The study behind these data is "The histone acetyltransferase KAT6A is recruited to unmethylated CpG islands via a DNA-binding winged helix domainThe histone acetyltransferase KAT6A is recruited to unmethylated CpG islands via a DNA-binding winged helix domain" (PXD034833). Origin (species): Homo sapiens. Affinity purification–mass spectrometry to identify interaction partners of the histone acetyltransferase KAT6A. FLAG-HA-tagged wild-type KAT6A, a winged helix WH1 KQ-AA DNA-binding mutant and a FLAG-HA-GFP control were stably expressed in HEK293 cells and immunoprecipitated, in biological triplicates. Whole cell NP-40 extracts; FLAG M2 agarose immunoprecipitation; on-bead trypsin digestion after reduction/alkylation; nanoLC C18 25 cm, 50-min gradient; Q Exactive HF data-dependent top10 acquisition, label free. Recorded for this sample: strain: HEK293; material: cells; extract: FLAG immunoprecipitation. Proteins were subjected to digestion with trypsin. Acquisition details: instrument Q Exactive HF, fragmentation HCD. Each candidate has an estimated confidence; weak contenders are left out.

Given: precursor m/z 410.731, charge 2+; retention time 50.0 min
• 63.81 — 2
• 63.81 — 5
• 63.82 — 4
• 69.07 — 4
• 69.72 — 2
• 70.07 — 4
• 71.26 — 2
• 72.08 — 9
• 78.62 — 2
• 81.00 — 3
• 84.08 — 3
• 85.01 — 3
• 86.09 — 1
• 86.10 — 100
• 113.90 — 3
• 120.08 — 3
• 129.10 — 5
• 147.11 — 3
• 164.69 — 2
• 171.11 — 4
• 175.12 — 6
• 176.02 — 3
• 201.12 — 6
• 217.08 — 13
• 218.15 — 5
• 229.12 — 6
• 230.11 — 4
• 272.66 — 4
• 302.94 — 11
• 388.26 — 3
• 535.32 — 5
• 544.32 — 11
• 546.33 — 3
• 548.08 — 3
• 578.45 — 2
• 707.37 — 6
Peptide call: IGDFGLAK (confident)
PTMs: none | Elemental formula: C38H61N9O11 | Cleavages seen: 6 of 7 | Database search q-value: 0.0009 | Protein match: Non-receptor tyrosine-protein kinase TYK2 (TYK2, P29597) | Location: 1039-1046 | Organism: Homo sapiens | Observed mass: 819.447 Da | Order not fixed by the main ion series: G5-L6
Peaks accounted for:
84.08 immonium K-NH3
86.10 immonium L/I
120.08 immonium F
129.10 y1-H2O
147.11 y1
171.11 b2
201.12 y2-NH3
218.15 y2
388.26 y4
535.32 y5
707.37 y7